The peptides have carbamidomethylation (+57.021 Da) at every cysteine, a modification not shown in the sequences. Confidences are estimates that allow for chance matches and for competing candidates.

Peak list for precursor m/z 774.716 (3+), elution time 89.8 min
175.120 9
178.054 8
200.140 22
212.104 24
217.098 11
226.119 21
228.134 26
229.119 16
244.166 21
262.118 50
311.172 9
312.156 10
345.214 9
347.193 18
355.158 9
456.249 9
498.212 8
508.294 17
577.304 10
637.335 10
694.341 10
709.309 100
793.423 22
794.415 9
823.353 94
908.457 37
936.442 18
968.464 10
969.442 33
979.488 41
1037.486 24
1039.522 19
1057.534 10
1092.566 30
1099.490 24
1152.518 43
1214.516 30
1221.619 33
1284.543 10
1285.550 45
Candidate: QQKVELEMAIDTLNPNYCR
Estimated confidence: high
Modifications: only the fixed ones
Monoisotopic mass: 2321.1144 Da
Intensity explained: 36%
Cleavages seen: 8 of 18
From protein: DNA-directed RNA polymerase III subunit RPC5 (POLR3E, Q9NVU0)
Position in protein: 53-71
Fragment annotation: y1+ 175.120 | y5++ 355.158 | y3+ 498.212 | b10-NH3++ 577.304 | y5+ 709.309 | y6+ 823.353 | y7+ 936.442 | y8+ 1037.486 | b9-H2O+ 1039.522 | b9+ 1057.534 | y9+ 1152.518

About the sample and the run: Derived from Homo sapiens. Sample conditions: treatment: SP1 motif DNA; method: label-free; reduction/alkylation: DTT and iodoacetamide. Enzyme used for proteolysis: trypsin. These are HCD spectra.